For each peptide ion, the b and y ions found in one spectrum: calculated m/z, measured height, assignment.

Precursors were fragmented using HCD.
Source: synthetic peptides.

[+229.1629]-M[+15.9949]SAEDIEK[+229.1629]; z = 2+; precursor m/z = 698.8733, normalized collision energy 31
(376.276,52) <y1>
(377.206,26) <b1>
(464.238,8) <b2>
(505.318,19) <y2>
(535.275,8) <b3>
(618.402,100) <y3>
(664.317,15) <b4>
(733.429,24) <y4>
(779.344,45) <b5>
(862.472,16) <y5>
(892.428,8) <b6>
(933.509,21) <y6>
(1020.541,37) <y7>
(1021.471,18) <b7>

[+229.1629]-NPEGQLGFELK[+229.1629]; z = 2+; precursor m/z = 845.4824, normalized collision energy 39
(344.213,100) <b1>
(376.276,43) <y1>
(441.266,5) <b2>
(489.360,32) <y2>
(570.308,18) <b3>
(618.402,15) <y3>
(627.330,10) <b4>
(673.880,2) <y10++>
(755.389,22) <b5>
(765.471,9) <y4>
(822.492,29) <y5>
(868.473,9) <b6>
(925.494,7) <b7>
(935.576,13) <y6>
(1063.635,2) <y7>
(1072.562,4) <b8>
(1120.656,11) <y8>
(1201.605,7) <b9>
(1249.699,3) <y9>
(1314.689,2) <b10>
(1346.752,17) <y10>

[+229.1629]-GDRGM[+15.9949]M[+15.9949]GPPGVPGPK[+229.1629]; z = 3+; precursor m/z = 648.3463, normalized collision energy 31
(237.168,13) <y2++>
(279.664,4) <b3++>
(308.174,1) <b4++>
(314.205,100) <y4++>
(363.739,3) <y5++>
(376.276,13) <y1>
(402.219,10) <b2>
(455.210,3) <b6++>
(473.328,34) <y2>
(483.720,10) <b7++>
(489.303,10) <y8++>
(530.350,32) <y3>
(532.247,10) <b8++>
(609.284,31) <b10++>
(615.341,2) <b4>
(658.818,84) <b11++>
(726.471,5) <y5>
(735.855,4) <b13++>
(771.410,3) <y13++>
(783.493,5) <y6>
(880.545,14) <y7>
(977.598,10) <y8>
(1034.620,6) <y9>
(1316.629,17) <b11>

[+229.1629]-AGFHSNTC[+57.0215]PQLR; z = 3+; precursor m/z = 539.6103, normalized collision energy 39
(120.081,5) <imm. F>
(175.119,31) <y1>
(257.161,4) <y4++>
(288.203,5) <y2>
(301.207,4) <b1>
(321.682,30) <b4++>
(358.229,27) <b2>
(365.198,17) <b5++>
(416.262,4) <y3>
(422.219,11) <b6++>
(472.743,7) <b7++>
(505.297,100) <b3>
(513.314,52) <y4>
(552.758,3) <b8++>
(556.767,2) <y9++>
(601.285,1) <b9++>
(642.356,11) <b4>
(673.345,15) <y5>
(721.856,3) <b11++>
(729.388,4) <b5>
(774.393,17) <y6>
(843.431,1) <b6>
(888.436,15) <y7>
(975.468,19) <y8>

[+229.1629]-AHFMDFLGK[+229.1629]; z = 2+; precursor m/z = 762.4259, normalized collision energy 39
(301.207,85) <b1>
(376.276,34) <y1>
(433.297,87) <y2>
(438.266,84) <b2>
(546.381,27) <y3>
(574.792,17) <b8++>
(585.335,50) <b3>
(693.450,100) <y4>
(716.375,16) <b4>
(808.477,31) <y5>
(831.402,93) <b5>
(939.517,37) <y6>
(978.471,24) <b6>
(1086.586,40) <y7>
(1091.555,17) <b7>
(1148.576,27) <b8>
(1223.644,28) <y8>

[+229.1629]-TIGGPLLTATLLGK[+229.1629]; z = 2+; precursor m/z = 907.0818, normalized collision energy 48
(331.218,100) <b1>
(376.276,20) <y1>
(433.297,36) <y2>
(444.302,25) <b2>
(501.323,27) <b3>
(546.381,15) <y3>
(558.345,43) <b4>
(655.398,7) <b5>
(659.465,6) <y4>
(760.513,4) <y5>
(768.482,23) <b6>
(831.550,3) <y6>
(881.566,9) <b7>
(932.598,3) <y7>
(982.613,4) <b8>
(1053.651,2) <b9>
(1154.698,2) <b10>

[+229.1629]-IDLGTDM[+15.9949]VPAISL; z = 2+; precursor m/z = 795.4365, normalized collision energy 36
(132.102,3) <y1>
(219.134,25) <y2>
(332.218,8) <y3>
(343.254,15) <b1>
(458.281,32) <b2>
(500.308,25) <y5>
(571.365,20) <b3>
(599.376,1) <y6>
(628.387,21) <b4>
(729.434,15) <b5>
(844.461,100) <b6>
(991.497,92) <b7>
(1090.565,53) <b8>
(1258.655,6) <b10>

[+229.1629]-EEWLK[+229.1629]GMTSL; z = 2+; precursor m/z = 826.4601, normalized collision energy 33
(132.102,2) <y1>
(219.134,5) <y2>
(359.213,47) <b1>
(488.255,56) <b2>
(572.842,79) <b5++>
(601.353,43) <b6++>
(647.357,4) <y9++>
(666.873,100) <b7++>
(674.335,31) <b3>
(717.397,95) <b8++>
(760.913,66) <b9++>
(787.419,34) <b4>
(865.501,37) <y6>
(978.586,26) <y7>
(1164.665,28) <y8>
(1293.707,18) <y9>

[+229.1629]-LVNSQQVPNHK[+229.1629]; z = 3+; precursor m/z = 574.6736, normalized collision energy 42
(257.171,32) <y2++>
(314.192,18) <y3++>
(343.254,44) <b1>
(362.719,14) <y4++>
(376.276,100) <y1>
(442.323,58) <b2>
(513.335,55) <y2>
(556.366,63) <b3>
(627.378,22) <y3>
(643.398,34) <b4>
(724.430,69) <y4>
(771.456,53) <b5>
(823.499,9) <y5>
(899.515,39) <b6>
(998.583,4) <b7>

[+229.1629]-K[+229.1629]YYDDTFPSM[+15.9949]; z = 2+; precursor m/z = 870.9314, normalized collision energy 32
(166.053,24) <y1>
(253.085,37) <y2>
(350.138,100) <y3>
(497.206,9) <y4>
(572.308,91) <b5++>
(587.428,17) <b1>
(622.832,81) <b6++>
(696.366,94) <b7++>
(744.892,15) <b8++>
(750.491,9) <b2>
(788.408,15) <b9++>
(913.555,7) <b3>
(1028.582,25) <b4>
(1143.609,57) <b5>
(1244.656,47) <b6>
(1391.725,76) <b7>
(1575.810,2) <b9>

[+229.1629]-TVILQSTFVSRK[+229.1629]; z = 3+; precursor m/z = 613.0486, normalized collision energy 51
(266.692,3) <y2++>
(331.218,76) <b1>
(376.276,59) <y1>
(430.286,100) <b2>
(543.370,96) <b3>
(591.346,3) <y8++>
(619.409,4) <y3>
(656.454,37) <b4>
(784.513,12) <b5>
(865.546,4) <y5>
(871.545,6) <b6>
(966.593,3) <y6>
(1053.625,7) <y7>
(1181.684,6) <y8>

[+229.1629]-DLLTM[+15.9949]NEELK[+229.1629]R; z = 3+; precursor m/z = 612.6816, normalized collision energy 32
(175.119,78) <y1>
(323.234,56) <y3++>
(345.197,56) <b1>
(387.755,100) <y4++>
(458.281,33) <b2>
(509.298,22) <y6++>
(571.365,56) <b3>
(633.340,11) <y8++>
(672.413,44) <b4>
(689.882,11) <y9++>
(746.424,33) <y10++>
(819.448,11) <b5>
(831.463,56) <b10++>

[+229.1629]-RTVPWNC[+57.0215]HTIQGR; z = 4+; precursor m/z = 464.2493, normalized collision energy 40
(175.119,86) <y1>
(193.639,13) <b1++>
(232.140,28) <y2>
(244.163,17) <b2++>
(293.697,25) <b3++>
(342.224,34) <b4++>
(356.198,4) <y6++>
(360.199,65) <y3>
(386.271,9) <b1>
(435.263,40) <b5++>
(473.283,75) <y4>
(487.319,10) <b2>
(492.285,95) <b6++>
(572.300,33) <b7++>
(574.331,100) <y5>
(586.387,18) <b3>
(711.390,18) <y6>
(869.519,14) <b5>
(983.562,28) <b6>
(985.463,5) <y8>
(1143.593,4) <b7>